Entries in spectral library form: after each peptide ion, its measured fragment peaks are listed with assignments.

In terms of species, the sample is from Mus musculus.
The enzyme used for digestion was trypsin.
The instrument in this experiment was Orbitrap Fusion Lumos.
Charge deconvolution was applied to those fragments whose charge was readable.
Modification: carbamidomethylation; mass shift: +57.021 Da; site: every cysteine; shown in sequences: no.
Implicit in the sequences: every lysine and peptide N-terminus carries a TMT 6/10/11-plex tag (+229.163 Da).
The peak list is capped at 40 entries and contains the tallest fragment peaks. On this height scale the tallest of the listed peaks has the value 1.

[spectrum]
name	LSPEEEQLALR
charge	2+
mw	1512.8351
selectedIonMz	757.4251
MZ & int & ion \\
102.055 & 0.01 & imm. E \\
110.071 & 0.01 &  \\
123.185 & 0.01 &  \\
175.119 & 0.08 & y1 \\
230.170 & 0.16 & tag ion \\
240.099 & 0.02 &  \\
271.176 & 0.01 & y2-NH3 \\
306.325 & 0.01 &  \\
315.260 & 0.05 & a1 \\
343.254 & 0.08 & b1 \\
344.211 & 0.01 &  \\
368.357 & 0.01 &  \\
374.975 & 0.01 &  \\
402.292 & 0.01 & a2 \\
430.287 & 0.08 & b2 \\
457.299 & 0.01 &  \\
600.383 & 0.02 & y5 \\
656.383 & 0.04 & b4 \\
729.426 & 0.01 & y6 \\
730.429 & 0.02 &  \\
748.922 & 0.02 &  \\
785.427 & 0.06 & b5 \\
825.649 & 0.01 &  \\
858.469 & 0.01 & y7 \\
859.475 & 0.02 &  \\
914.468 & 0.06 & b6 \\
983.518 & 0.01 &  \\
1042.527 & 0.07 & b7 \\
1084.566 & 0.21 & y9 \\
1142.593 & 0.01 &  \\
1156.616 & 0.02 &  \\
1171.598 & 0.19 & y10 \\
1226.646 & 0.05 & b9 \\
1284.683 & 0.05 &  \\
1357.721 & 0.50 &  \\
1514.848 & 1.00 &  \\
Confidence: confident